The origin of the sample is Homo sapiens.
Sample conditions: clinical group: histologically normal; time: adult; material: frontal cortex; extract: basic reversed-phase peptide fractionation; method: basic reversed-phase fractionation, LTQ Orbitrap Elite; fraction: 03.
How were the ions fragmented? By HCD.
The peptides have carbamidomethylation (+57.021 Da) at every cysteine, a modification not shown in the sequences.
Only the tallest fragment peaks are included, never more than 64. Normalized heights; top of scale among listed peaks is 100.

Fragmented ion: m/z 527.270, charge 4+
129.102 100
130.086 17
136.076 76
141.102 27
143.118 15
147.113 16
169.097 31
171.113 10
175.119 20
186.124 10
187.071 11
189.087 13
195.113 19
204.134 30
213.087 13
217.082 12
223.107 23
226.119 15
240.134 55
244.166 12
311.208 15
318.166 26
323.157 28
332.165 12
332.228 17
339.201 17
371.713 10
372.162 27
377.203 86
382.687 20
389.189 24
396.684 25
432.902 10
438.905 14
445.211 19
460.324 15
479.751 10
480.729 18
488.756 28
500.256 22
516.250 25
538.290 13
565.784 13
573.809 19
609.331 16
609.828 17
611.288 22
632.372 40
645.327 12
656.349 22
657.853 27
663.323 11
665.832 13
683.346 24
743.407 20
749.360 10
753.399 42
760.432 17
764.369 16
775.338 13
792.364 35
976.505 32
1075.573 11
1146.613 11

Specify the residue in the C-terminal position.
Lysine, written K.

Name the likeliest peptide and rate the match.
[+43.0058]-GRDKYEPAAVSEQGDKKGK 99%

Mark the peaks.
- y_1 +K, 147.113
- y_2 +G, 204.134
- y_3 +K, 332.228
- y_4 +K, 460.324
- y_6 +GD, 632.372
- y_7 +Q, 760.432
- y_9 +SE, 976.505
- y_9 2+, 488.756
- y_10 +V, 1075.573
- y_10 2+, 538.290
- y_11 +A, 1146.613
- y_11 2+, 573.809
- y_12 2+ +A, 609.331
- y_13 2+ +P, 657.853
- y_13 3+, 438.905
- b_3 +[+43.0058]-GRD, 372.162
- b_4 +K, 500.256
- b_5 +Y, 663.323
- b_5 2+, 332.165
- b_6 +E, 792.364
- b_6 2+, 396.684
- b_7 2+ +P, 445.211
- b_8 2+ +A, 480.729
- b_9 2+ +A, 516.250
- b_10 2+ +V, 565.784
- y_1-H2O, 129.102
- y_1-NH3, 130.086
- y_2-H2O, 186.124
- y_7-NH3, 743.407
- y_7-H2O 2+, 371.713
- y_9-H2O 2+, 479.751
- b_5-H2O 2+, 323.157
- b_6-NH3, 775.338
- a_6, 764.369
- int(PA-CO), 141.102
- int(AV-CO), 143.118
- int(PA), 169.097
- int(AV), 171.113
- int(SE-CO), 189.087
- int(SE), 217.082
- int(PAA), 240.134
- int(PAAV), 339.201
- immonium Y, 136.076
- y_12 2+ iso1, 609.828

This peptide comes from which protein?
Sodium/potassium-transporting ATPase subunit alpha-1 (ATP1A1, P05023), residues 6 to 24.

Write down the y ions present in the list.
y1, y2, y3, y4, y6, y7, y9, y10, y11, y12 and y13.

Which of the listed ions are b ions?
b3, b4, b5, b6, b7, b8, b9 and b10.

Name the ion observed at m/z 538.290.
The signal at m/z 538.290 corresponds to y_10 2+, namely the last 10 residues (VSEQGDKKGK), charge 2+.